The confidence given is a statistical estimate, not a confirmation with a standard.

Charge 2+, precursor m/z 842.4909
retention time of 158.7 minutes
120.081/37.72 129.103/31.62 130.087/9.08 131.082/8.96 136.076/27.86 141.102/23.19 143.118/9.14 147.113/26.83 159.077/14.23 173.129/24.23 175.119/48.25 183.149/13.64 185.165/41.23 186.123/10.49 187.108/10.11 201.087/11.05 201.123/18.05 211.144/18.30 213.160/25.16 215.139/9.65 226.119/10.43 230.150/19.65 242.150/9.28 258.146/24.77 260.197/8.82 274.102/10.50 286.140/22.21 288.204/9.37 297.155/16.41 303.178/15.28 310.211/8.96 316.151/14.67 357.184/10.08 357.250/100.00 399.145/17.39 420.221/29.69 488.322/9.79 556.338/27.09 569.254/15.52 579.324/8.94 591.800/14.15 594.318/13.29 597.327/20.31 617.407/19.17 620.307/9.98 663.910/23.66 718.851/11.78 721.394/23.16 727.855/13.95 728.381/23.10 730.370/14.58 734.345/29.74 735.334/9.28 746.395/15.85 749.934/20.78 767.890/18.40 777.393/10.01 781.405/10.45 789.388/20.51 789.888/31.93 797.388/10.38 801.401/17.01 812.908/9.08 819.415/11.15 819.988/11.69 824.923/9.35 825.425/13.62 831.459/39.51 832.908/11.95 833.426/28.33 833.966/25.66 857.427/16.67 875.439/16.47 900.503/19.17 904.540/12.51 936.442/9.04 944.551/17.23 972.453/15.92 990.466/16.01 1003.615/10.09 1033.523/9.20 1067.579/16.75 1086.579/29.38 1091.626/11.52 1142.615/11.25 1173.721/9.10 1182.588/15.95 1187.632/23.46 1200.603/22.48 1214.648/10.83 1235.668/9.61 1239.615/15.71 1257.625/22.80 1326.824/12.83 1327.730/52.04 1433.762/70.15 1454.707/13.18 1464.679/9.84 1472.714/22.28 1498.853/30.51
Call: K(+57.02)PKEELVADFLPLK [speculative]
Ion assignments: [(147.113, "y1"), (260.197, "y2"), (357.250, "y3"), (617.407, "y5"), (1498.853, "y13"), (749.934, "y13++"), (1067.579, "b9"), (1214.648, "b10"), (1327.730, "b11"), (129.103, "y1-H2O"), (130.087, "y1-NH3"), (833.966, "precursor-NH3++"), (120.081, "immonium F")]

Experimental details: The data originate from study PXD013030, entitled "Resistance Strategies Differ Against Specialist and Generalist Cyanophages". Recorded for this sample: organism: Synechococcus; treatment: cyanophage infection. Proteins were cut into peptides with trypsin. Instrument = Q Exactive; fragmentation = HCD.